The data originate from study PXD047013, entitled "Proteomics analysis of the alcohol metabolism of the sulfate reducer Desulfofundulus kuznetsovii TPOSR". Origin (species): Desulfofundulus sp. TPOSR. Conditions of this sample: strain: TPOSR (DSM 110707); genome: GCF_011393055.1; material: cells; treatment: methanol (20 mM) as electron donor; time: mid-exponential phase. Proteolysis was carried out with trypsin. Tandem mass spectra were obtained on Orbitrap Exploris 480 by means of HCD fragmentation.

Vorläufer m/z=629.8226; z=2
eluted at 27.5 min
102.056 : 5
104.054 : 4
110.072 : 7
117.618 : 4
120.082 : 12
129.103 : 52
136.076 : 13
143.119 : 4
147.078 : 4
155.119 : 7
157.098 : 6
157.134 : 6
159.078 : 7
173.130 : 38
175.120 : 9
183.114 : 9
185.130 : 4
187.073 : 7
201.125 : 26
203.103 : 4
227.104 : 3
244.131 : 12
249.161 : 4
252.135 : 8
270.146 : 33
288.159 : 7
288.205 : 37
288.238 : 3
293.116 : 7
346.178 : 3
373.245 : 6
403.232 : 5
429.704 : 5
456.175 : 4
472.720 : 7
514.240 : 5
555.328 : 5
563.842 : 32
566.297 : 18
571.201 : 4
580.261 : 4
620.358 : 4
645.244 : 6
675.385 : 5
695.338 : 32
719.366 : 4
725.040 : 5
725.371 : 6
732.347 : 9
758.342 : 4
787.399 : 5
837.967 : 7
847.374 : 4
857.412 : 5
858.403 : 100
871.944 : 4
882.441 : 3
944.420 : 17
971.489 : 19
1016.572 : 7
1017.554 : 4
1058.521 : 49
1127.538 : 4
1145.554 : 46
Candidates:
1) ISSIYEYDLR	0.99
Chemical formula: C57H87N13O19
Monoisotopic mass: 1257.6241 Da
Matched intensity: 59%
Bond coverage: 9 of 9
Observed mass: 1257.631 Da
Ions assigned: y6 (858.403), y8 (1058.521), y9 (1145.554), a2 (173.130), y2 (288.205), b3-H2O (270.146), y5 (695.338), b2 (201.125), y7 (971.489), y4 (566.297), imm(Y) (136.076), b2-H2O (183.114), y1 (175.120), b3 (288.159), internal YE (293.116), y6 2+ (429.704), y3 (403.232), imm(E) (102.056), y9-H2O (1127.538)